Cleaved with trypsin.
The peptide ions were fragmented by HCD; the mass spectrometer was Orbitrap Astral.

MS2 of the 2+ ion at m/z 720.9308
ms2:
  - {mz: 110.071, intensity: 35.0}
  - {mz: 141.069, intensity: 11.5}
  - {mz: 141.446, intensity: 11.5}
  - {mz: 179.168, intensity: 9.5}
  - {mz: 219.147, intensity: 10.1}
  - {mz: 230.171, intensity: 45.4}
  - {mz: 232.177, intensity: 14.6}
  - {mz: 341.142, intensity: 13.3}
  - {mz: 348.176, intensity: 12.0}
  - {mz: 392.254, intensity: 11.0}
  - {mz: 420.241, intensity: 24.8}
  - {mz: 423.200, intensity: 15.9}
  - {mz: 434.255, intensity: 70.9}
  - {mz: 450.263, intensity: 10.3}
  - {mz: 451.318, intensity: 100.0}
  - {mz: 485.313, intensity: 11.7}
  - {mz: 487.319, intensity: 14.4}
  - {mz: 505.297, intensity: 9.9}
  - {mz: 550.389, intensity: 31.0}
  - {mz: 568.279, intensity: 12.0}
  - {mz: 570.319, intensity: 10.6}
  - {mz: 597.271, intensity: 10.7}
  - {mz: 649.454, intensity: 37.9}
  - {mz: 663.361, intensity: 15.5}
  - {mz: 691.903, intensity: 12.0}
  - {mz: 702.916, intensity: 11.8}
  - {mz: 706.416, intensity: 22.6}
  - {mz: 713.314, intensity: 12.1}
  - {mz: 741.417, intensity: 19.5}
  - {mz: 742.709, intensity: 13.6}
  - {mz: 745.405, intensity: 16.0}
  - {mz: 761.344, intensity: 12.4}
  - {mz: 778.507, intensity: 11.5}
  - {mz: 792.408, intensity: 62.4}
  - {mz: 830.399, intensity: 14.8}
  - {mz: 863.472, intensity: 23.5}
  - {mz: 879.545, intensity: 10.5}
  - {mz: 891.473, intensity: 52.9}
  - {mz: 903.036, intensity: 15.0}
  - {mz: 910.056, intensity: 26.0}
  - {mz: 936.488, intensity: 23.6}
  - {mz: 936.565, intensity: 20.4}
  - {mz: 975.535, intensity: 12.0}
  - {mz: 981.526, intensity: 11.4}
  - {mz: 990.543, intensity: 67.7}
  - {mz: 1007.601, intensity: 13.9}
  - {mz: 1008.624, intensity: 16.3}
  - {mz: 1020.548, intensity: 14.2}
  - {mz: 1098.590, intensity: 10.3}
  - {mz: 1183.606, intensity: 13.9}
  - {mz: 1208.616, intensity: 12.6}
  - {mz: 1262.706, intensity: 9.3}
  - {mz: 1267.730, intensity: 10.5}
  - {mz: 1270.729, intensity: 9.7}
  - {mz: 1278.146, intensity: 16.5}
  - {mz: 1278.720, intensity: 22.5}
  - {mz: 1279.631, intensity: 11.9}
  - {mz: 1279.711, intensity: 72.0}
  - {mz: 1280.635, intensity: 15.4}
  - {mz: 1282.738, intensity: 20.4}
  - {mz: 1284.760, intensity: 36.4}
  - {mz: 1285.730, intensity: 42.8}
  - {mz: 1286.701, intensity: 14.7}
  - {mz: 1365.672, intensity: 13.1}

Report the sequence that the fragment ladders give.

With m/z 720.9308 and charge 2+, the precursor has a neutral mass of 1439.847 Da.

y series, read from the C-terminus, starting from water plus a proton (19.018):
y1 451.318: +432.300 = K(+304.21)
y2 550.389: +99.071 = V
y3 649.454: +99.065 = V
y5 879.545: +230.091 = a mass that would fit E + T, or M + V
y6 936.565: +57.020 = G
y7 1007.601: +71.036 = A
Final y -> MH+: 433.25 = E with the terminal +304.21

From the N-terminus, the b series, with one proton (1.007) as its origin:
b1 434.255: +433.248 = E with the terminal +304.21
b2 505.297: +71.042 = A
b4 663.361: +158.064 = a mass that would fit A + S, or G + T
b5 792.408: +129.047 = E
b6 891.473: +99.065 = V
b7 990.543: +99.070 = V
The last b ion falls 432.30 short of MH+ minus water, which corresponds to K(+304.21)

Across the two ladders, b 663.361 to the complement of y 879.545: 101.04 = T

It matches (+304.21)-EAGTEVVK(+304.21), which is 1439.848 Da by calculation.

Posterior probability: 99%
Interpreted peaks: 434.255 is b1 | 451.318 is y1 | 505.297 is b2 | 550.389 is y2 | 649.454 is y3 | 663.361 is b4 | 792.408 is b5 | 863.472 is a6 | 879.545 is y5 | 891.473 is b6 | 936.565 is y6 | 990.543 is b7 | 1007.601 is y7